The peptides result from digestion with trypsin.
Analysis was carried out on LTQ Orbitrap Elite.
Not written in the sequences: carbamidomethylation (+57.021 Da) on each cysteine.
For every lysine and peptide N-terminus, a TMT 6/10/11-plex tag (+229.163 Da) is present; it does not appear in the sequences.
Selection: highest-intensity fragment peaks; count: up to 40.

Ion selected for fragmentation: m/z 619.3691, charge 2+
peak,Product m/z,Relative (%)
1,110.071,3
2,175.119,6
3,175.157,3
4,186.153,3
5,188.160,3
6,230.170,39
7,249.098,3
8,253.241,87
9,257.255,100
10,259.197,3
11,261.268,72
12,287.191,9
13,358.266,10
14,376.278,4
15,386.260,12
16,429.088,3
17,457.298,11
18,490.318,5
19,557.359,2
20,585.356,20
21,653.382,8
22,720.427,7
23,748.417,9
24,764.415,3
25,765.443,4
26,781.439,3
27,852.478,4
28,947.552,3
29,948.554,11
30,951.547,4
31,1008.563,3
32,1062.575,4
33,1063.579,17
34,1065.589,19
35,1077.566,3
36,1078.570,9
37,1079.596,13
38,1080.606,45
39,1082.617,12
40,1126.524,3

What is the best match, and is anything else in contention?
GVAQYKN
Certainty: 99%

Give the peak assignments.
230.170 = tag ion, 585.356 = b(4), 386.260 = b(2), 457.298 = b(3), 358.266 = a(2), 287.191 = b(1), 748.417 = b(5), 653.382 = y(3), 720.427 = a(5), 490.318 = y(2), 951.547 = y(6), 852.478 = y(5), 764.415 = y(4)-17, 259.197 = a(1), 781.439 = y(4), 557.359 = a(4)

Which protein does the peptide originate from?
Mitochondria-eating protein C-terminal domain-containing protein (MGAL_10B059209, A0A8B6EGV7), residues 313 to 319.